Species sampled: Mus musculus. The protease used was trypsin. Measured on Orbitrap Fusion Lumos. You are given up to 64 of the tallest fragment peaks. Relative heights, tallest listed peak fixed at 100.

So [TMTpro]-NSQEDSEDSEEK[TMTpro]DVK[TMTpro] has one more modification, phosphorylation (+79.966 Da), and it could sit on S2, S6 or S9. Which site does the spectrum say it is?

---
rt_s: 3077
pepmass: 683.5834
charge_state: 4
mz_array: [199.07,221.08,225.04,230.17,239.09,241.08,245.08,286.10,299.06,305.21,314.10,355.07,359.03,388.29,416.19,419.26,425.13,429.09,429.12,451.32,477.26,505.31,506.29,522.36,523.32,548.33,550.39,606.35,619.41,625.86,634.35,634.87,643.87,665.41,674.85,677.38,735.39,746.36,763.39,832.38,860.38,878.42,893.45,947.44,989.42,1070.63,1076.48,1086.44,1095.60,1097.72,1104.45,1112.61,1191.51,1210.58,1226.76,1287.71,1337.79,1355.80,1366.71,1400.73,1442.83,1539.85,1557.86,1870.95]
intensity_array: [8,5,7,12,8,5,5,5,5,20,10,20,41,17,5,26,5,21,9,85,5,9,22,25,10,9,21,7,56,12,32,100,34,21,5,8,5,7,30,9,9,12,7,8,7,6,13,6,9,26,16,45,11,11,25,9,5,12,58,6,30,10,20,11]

The modification lies on S6, hence [TMTpro]-NSQEDS[Phospho]EDSEEK[TMTpro]DVK[TMTpro]. The site that agrees with y7 at 1442.83 and y8 at 1557.86 is S6 and not S9. Compatible with b2 at 506.29, b3 at 634.35 and b4 at 763.39: S6. Not compatible: S2.

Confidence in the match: very likely
Identified fragments: tag ion at 305.21, b1 at 419.26, y1 at 451.32, b2 at 506.29, y2 at 550.39, a3 at 606.35, b3 at 634.35, y3 at 665.41, int. EK[TMTpro]D at 677.38, a4 at 735.39, b4-NH3 at 746.36, b4 at 763.39, b5 at 878.42, b6-H3PO4 at 947.44, b7-H3PO4 at 1076.48, y4 at 1097.72, b8-H3PO4 at 1191.51, y5 at 1226.76, y6-H2O at 1337.79, y6 at 1355.80, y7 at 1442.83, y8-H2O at 1539.85, y8 at 1557.86, y11-H3PO4 at 1870.95